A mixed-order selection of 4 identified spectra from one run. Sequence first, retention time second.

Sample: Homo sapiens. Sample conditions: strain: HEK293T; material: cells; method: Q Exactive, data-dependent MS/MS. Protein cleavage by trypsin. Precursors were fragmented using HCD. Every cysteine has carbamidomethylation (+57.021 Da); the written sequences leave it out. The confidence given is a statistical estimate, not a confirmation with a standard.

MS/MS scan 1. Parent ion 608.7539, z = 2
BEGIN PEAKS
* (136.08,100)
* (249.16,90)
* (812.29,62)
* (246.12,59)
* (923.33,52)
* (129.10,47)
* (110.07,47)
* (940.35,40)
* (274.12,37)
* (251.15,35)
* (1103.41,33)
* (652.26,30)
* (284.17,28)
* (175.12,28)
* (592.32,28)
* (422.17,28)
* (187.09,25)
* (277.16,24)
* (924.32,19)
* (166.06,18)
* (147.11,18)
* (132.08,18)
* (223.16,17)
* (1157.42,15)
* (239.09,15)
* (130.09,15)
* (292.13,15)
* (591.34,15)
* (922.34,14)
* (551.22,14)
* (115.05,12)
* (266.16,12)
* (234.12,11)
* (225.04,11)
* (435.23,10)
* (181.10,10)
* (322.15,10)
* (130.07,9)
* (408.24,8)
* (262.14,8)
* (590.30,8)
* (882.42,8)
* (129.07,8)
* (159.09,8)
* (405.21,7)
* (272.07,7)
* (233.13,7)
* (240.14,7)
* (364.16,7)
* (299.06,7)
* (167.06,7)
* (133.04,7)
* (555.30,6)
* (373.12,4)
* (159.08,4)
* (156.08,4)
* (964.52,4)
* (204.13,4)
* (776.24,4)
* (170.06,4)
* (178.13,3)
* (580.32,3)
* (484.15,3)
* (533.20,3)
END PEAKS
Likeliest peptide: IYQCTECDK
Confidence: 99%
Annotated peaks: 147.11 = y1, 262.14 = y2, 422.17 = y3, 551.22 = y4, 652.26 = y5, 812.29 = y6, 940.35 = y7, 1103.41 = y8, 277.16 = b2, 405.21 = b3, 129.10 = y1-H2O, 130.09 = y1-NH3, 533.20 = y4-H2O, 922.34 = y7-H2O, 923.33 = y7-NH3, 249.16 = a2, 292.13 = YQ internal, 133.04 = immonium C(cam), 136.08 = immonium Y
Elution time: 33.5 minutes

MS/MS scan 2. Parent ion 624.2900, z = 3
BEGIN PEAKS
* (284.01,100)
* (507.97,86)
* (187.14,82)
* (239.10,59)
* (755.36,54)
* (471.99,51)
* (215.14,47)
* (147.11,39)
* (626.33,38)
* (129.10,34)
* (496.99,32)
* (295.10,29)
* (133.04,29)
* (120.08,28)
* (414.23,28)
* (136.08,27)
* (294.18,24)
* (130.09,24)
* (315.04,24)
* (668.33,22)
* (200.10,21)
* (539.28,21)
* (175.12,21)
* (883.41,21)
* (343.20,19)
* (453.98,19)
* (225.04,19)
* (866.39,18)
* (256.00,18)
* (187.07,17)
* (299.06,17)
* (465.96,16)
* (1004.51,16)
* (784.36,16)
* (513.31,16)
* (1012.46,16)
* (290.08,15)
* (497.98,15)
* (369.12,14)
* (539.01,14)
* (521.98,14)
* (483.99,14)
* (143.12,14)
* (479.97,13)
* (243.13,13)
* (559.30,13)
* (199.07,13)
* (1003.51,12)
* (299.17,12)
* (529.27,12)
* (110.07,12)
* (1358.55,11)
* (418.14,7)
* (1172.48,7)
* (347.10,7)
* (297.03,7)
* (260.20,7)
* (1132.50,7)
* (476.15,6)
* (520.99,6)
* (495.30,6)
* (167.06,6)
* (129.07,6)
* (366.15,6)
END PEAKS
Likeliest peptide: TIQAVGECEQSESSAFK
Confidence: 99%
Annotated peaks: 147.11 = y1, 294.18 = y2, 539.28 = y5, 668.33 = y6, 755.36 = y7, 883.41 = y8, 1012.46 = y9, 1172.48 = y10, 1358.55 = y12, 215.14 = b2, 343.20 = b3, 414.23 = b4, 513.31 = b5, 129.10 = y1-H2O, 130.09 = y1-NH3, 866.39 = y8-NH3, 495.30 = b5-H2O, 187.14 = a2, 299.17 = QAV internal, 347.10 = GEC internal, 418.14 = CEQ internal, 476.15 = GECE internal, 120.08 = immonium F, 133.04 = immonium C(cam)
Elution time: 97.1 minutes

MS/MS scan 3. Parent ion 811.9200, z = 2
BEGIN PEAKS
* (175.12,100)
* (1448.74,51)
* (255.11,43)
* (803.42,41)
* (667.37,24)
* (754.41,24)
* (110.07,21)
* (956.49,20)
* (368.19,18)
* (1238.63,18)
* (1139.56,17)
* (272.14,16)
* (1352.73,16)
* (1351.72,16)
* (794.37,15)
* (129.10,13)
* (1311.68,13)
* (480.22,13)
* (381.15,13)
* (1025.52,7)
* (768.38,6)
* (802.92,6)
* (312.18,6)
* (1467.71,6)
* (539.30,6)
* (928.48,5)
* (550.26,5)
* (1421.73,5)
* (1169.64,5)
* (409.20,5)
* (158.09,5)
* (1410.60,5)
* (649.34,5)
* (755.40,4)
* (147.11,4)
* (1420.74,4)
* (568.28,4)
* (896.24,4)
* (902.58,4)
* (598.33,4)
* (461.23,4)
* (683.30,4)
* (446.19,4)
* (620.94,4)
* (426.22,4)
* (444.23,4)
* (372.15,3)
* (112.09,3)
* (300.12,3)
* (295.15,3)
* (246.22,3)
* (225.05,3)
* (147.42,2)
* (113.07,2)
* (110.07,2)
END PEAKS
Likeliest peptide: DRIVNTQEQLNHR
Confidence: 99%
Annotated peaks: 175.12 = y1, 312.18 = y2, 426.22 = y3, 539.30 = y4, 667.37 = y5, 1025.52 = y8, 1139.56 = y9, 1238.63 = y10, 1351.72 = y11, 754.41 = y12++, 272.14 = b2, 598.33 = b5, 956.49 = b8, 1311.68 = b11, 1448.74 = b12, 158.09 = y1-NH3, 295.15 = y2-NH3, 409.20 = y3-NH3, 255.11 = b2-NH3, 368.19 = b3-NH3, 928.48 = a8, 1420.74 = a12, 802.92 = precursor-H2O++, 803.42 = precursor-NH3++, 110.07 = immonium H, 112.09 = immonium R-NH3, 1352.73 = y11 isotope, 1421.73 = a12 isotope
Elution time: 43.1 minutes

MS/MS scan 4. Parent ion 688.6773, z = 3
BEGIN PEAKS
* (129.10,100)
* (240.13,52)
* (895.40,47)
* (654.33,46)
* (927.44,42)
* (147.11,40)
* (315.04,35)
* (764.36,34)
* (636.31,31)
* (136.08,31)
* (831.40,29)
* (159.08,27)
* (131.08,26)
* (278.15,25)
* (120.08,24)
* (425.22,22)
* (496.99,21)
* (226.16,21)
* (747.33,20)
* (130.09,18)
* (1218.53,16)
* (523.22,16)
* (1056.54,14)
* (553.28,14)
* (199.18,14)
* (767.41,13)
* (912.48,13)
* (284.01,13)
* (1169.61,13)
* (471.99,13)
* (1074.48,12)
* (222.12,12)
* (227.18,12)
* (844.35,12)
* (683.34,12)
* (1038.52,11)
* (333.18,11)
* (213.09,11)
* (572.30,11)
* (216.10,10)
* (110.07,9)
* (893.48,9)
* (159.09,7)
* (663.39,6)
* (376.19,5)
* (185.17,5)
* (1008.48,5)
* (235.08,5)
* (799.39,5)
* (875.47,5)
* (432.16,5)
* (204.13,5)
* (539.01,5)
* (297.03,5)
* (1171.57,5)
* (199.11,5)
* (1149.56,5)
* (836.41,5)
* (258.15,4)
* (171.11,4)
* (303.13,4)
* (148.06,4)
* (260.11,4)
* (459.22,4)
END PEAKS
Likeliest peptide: EKPKPTPDYLMQLM(ox)NDK
Confidence: 99%
Annotated peaks: 147.11 = y1, 376.19 = y3, 523.22 = y4, 636.31 = y5, 764.36 = y6, 895.40 = y7, 1008.48 = y8, 1171.57 = y9, 258.15 = b2, 893.48 = b8, 1056.54 = b9, 1169.61 = b10, 129.10 = y1-H2O, 130.09 = y1-NH3, 459.22 = y4-CH4SO, 572.30 = y5-CH4SO, 747.33 = y6-NH3, 831.40 = y7-CH4SO, 240.13 = b2-H2O, 663.39 = b6-H2O, 875.47 = b8-H2O, 1038.52 = b9-H2O, 836.41 = b14-NH3++, 136.08 = immonium Y
Elution time: 129.6 minutes